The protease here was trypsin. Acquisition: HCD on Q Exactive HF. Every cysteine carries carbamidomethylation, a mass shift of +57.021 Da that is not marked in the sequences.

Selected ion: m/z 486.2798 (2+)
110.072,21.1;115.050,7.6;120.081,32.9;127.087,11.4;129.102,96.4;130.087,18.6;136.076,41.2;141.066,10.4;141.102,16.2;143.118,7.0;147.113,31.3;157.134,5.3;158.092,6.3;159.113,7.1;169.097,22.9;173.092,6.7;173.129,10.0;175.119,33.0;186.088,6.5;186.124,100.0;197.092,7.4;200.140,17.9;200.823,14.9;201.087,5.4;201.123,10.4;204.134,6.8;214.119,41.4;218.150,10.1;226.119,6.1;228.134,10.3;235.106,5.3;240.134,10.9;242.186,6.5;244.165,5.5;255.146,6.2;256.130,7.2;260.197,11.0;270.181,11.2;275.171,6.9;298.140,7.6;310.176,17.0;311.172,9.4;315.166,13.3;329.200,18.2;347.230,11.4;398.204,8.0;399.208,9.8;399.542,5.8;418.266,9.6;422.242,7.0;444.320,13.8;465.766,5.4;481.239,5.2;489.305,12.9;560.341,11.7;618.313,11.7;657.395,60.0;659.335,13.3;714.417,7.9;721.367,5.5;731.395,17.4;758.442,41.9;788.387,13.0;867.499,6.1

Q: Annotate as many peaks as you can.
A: {"147.11": "y1 +K", "260.20": "y2 +L", "347.23": "y3 +S", "418.27": "y4 +A", "489.31": "y5 +A", "560.34": "y6 +A", "657.40": "y7 +P", "329.20": "y7^2", "758.44": "y8 +T", "214.12": "b2 +NV", "315.17": "b3 +T", "129.10": "y1-H2O", "130.09": "y1-NH3", "242.19": "y2-H2O", "197.09": "b2-NH3", "298.14": "b3-NH3", "186.12": "a2", "240.13": "PAA internal", "311.17": "PAAA internal", "398.20": "PAAAS internal"}

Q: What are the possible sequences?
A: NVTPAAASLK 99%